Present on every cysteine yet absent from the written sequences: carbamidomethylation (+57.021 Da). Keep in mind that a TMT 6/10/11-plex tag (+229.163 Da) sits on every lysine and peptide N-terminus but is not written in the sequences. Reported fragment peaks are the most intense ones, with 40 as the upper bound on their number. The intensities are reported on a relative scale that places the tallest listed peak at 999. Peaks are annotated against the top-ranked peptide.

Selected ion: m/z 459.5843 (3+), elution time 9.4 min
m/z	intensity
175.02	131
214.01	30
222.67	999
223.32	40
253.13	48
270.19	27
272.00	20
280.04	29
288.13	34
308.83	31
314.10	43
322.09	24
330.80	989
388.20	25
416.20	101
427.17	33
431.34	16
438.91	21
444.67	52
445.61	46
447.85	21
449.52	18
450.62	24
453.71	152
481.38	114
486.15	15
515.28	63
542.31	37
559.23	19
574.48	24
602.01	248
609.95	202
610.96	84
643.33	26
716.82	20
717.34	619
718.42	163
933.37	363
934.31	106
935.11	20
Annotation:
y(1) 175.02
y(3)++ 222.67
y(4)++ 280.04
y(2)-NH3 314.10
y(5)++ 330.80
b(2) 416.20
y(3)-NH3 427.17
precursor-H2O+++ 453.71
y(8)++ 481.38
b(3) 515.28
y(4)-NH3 542.31
y(4) 559.23
b(9)++ 602.01
y(5)-NH3 643.33
b(5) 717.34
b(5) iso1 718.42
b(7) 933.37
b(7) iso1 934.31
Top candidate: GEVSDTDIRR
Confidence in the match: 0.99
Mods: only the fixed ones
Calculated mass: 1375.7258 Da
Mass error: +3.8 ppm
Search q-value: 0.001
Protein: Uronate isomerase (uxaC, Q8XAI7)
Location: 205-214
Taxon: Escherichia coli
Measured neutral mass: 1375.731 Da
Cleavage: one end was not made by the enzyme
Order not shown by the fragments: G1-E2, S4-D5, I8-R9

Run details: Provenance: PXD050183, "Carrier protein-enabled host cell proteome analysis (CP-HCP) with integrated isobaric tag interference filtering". Source species: Escherichia coli. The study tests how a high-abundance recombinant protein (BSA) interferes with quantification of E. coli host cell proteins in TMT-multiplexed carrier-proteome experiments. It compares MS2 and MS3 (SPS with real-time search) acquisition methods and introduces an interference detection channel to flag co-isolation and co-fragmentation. Recorded for this sample: strain: DH5-alpha; material: cell lysate digest; medium: LB broth. Digestion protease: trypsin. Measured on Orbitrap Fusion (CID). MS2 resolution: low (0.5 m/z tolerance).